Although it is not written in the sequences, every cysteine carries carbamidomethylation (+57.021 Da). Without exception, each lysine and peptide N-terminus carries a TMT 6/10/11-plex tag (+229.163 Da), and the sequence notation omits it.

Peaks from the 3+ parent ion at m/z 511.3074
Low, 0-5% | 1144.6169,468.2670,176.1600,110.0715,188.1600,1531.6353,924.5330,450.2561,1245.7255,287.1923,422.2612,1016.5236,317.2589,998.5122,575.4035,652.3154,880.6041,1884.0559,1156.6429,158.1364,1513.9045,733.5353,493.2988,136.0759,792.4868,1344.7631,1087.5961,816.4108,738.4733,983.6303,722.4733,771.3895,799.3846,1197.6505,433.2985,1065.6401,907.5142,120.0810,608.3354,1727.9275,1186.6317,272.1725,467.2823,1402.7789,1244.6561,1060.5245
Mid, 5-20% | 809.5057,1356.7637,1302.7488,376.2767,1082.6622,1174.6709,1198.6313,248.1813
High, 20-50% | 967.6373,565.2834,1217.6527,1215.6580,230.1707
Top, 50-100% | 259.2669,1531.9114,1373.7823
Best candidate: GYN(+0.98)SFKK (very high, 99%)
PTMs: deamidation on N3 | Error: -0.7 ppm | Intensity explained: 36% | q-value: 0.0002
Fragment annotation: 376.2767 y1, 733.5353 y2, 880.6041 y3, 967.6373 y4, 1082.6622 y5, 1245.7255 y6, 287.1923 b1, 450.2561 b2, 565.2834 b3, 652.3154 b4, 799.3846 b5, 1156.6429 b6, 1065.6401 y5-17, 422.2612 a2, 771.3895 a5, 1531.9114 parent, 120.0810 immonium F, 136.0759 immonium Y, 230.1707 tag ion

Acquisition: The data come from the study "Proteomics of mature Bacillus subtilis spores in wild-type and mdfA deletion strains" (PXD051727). Organism of origin: Bacillus subtilis PY79. The sample: strain: PY79; material: mature spores; extract: high pH reversed-phase peptide fraction; fraction: 5. The peptides result from digestion with trypsin. Spectra were acquired on Orbitrap Fusion.